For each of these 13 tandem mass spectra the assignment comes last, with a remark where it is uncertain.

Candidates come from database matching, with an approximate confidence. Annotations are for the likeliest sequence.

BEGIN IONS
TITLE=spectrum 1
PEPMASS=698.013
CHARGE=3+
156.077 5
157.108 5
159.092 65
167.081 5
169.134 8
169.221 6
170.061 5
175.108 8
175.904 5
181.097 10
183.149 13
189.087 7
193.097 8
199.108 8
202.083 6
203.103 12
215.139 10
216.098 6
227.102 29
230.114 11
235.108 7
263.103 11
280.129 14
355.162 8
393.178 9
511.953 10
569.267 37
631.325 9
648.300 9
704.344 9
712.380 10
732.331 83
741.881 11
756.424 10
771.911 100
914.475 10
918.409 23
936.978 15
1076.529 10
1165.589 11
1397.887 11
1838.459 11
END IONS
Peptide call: unknown
Observed mass: 2091.017 Da

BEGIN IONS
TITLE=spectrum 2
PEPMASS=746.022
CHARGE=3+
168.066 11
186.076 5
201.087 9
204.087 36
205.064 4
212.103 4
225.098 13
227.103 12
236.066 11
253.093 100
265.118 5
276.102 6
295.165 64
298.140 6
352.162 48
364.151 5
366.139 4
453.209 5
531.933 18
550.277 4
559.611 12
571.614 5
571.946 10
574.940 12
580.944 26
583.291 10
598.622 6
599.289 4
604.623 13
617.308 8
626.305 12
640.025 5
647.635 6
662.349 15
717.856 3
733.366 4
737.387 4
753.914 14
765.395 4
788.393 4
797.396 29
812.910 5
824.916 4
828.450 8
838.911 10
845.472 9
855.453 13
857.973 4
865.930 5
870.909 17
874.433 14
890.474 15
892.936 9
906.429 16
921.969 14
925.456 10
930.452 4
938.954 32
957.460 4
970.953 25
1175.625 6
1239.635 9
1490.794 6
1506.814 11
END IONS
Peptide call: no peptide assigned
Observed mass: 2235.044 Da

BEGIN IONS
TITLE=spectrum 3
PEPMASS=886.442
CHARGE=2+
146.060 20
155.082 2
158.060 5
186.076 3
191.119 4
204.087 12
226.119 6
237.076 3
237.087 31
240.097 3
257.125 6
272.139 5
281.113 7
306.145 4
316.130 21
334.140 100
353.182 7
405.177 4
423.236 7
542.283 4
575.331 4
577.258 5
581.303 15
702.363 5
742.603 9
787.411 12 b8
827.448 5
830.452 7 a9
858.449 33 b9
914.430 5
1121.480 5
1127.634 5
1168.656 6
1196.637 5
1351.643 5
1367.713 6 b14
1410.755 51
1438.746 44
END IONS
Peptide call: SSRKADAAAHTALSMGTP
Confidence: 0.35
Competing matches: another sequence or form - 0.65
Observed mass: 1770.869 Da

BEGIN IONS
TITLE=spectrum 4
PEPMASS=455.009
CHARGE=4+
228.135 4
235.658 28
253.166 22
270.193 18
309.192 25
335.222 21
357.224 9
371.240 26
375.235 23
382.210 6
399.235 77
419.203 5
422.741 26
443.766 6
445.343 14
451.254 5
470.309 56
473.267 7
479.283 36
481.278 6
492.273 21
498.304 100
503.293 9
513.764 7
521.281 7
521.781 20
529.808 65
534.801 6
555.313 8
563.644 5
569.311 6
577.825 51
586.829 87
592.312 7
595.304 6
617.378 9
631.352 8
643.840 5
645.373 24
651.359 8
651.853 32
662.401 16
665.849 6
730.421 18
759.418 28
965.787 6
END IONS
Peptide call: not identified
Observed mass: 1816.007 Da

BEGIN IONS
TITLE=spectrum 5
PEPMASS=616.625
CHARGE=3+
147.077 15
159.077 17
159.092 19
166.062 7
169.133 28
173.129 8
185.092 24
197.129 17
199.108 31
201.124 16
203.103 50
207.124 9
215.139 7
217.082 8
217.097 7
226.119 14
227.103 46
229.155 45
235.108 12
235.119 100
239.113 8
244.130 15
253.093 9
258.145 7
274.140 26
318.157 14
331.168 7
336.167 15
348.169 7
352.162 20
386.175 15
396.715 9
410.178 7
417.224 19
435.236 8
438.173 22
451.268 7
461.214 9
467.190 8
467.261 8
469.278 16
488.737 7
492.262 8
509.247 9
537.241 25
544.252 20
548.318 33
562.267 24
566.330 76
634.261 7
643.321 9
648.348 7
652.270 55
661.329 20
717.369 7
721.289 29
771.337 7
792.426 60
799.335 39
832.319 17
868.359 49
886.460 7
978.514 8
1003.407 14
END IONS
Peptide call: unknown
Observed mass: 1846.853 Da

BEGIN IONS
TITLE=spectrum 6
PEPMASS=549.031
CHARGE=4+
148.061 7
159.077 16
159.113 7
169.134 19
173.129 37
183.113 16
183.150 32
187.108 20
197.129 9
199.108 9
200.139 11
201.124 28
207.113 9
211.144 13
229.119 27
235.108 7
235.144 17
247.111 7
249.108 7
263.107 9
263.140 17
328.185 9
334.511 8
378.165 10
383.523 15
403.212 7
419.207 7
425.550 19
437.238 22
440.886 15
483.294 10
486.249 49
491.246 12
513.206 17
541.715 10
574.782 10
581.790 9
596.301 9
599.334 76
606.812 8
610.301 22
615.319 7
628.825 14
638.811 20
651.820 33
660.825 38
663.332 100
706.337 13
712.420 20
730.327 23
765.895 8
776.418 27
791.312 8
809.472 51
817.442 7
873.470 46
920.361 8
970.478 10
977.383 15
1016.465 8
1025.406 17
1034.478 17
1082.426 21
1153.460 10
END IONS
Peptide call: unknown
Observed mass: 2192.095 Da

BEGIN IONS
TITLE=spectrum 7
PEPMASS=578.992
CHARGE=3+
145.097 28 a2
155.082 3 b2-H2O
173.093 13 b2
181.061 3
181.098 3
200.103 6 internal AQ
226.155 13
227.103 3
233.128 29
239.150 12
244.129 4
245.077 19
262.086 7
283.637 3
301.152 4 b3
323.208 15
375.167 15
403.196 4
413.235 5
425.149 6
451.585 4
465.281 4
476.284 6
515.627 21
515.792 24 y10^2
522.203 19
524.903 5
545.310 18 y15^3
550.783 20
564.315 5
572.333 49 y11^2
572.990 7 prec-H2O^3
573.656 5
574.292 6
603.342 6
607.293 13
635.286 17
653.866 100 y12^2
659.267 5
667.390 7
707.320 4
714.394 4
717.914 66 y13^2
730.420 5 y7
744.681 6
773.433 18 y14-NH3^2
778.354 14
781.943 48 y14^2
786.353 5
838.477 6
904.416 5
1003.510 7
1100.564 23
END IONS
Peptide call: TAQKYLGSRALAAQRT
Confidence: 0.90
Chemical formula: C74H127N25O23
Observed mass: 1733.954 Da

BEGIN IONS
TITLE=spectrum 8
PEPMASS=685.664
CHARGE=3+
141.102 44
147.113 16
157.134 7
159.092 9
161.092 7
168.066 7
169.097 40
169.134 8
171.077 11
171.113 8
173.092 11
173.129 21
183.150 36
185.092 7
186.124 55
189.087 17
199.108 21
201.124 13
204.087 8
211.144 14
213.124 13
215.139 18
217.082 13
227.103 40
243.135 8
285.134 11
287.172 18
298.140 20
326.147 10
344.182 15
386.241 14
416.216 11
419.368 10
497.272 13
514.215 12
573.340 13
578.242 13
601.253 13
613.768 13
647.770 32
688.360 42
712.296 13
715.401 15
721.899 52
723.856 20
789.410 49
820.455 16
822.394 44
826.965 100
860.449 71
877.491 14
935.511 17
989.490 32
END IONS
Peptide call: no peptide assigned
Observed mass: 2053.970 Da

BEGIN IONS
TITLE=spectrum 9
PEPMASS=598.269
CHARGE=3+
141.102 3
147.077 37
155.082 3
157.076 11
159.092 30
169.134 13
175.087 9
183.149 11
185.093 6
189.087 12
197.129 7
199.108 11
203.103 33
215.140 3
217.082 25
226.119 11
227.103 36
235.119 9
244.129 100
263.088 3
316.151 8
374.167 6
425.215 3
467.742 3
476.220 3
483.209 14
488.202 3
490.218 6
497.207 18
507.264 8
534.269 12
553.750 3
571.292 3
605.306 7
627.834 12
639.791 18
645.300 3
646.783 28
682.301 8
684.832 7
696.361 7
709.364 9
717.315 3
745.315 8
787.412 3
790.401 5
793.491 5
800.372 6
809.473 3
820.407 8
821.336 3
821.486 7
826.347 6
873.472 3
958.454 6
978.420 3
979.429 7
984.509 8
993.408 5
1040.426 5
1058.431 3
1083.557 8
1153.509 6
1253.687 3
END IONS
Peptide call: no confident match
Observed mass: 1791.785 Da

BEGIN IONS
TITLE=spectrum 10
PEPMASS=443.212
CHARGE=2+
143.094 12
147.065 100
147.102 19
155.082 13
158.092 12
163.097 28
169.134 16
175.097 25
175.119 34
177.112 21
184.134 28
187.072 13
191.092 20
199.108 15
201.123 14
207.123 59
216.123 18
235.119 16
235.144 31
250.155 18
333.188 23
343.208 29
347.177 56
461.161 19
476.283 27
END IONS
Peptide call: none found
Observed mass: 884.409 Da

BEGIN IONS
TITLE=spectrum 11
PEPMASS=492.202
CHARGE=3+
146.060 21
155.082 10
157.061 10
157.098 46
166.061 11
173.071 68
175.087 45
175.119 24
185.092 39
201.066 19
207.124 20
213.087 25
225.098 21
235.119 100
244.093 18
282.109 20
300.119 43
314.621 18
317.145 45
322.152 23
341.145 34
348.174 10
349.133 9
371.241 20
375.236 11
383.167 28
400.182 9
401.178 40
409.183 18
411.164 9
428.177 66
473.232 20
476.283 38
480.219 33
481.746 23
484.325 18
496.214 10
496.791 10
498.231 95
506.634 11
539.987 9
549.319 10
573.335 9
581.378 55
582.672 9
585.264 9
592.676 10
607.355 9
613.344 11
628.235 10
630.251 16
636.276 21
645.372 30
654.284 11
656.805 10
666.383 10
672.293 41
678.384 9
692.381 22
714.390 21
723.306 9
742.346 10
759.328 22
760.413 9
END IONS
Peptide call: not identified
Observed mass: 1473.584 Da

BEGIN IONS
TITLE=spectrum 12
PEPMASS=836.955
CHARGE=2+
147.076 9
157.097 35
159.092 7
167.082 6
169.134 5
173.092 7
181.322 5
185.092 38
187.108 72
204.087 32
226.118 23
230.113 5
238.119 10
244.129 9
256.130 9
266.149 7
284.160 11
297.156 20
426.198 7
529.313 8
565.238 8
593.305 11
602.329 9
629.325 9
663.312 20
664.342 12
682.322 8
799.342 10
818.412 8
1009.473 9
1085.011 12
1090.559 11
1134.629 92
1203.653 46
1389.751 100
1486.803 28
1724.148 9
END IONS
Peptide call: none found
Observed mass: 1671.895 Da

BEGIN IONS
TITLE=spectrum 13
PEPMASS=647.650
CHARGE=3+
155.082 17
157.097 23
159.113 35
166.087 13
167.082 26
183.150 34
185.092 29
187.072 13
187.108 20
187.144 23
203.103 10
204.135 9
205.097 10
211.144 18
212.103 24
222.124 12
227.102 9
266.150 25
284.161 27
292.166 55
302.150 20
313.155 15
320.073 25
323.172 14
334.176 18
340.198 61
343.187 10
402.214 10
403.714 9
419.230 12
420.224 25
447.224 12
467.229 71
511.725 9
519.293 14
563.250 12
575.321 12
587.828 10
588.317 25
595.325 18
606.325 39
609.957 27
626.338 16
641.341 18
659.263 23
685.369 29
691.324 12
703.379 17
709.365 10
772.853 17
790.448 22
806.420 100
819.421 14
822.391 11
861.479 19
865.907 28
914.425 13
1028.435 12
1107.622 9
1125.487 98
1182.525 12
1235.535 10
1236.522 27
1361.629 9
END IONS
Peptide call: unknown
Observed mass: 1939.928 Da

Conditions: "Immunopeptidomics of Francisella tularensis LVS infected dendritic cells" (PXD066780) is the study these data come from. Note that the peptides were measured with no protease digestion. Which instrument? Q Exactive.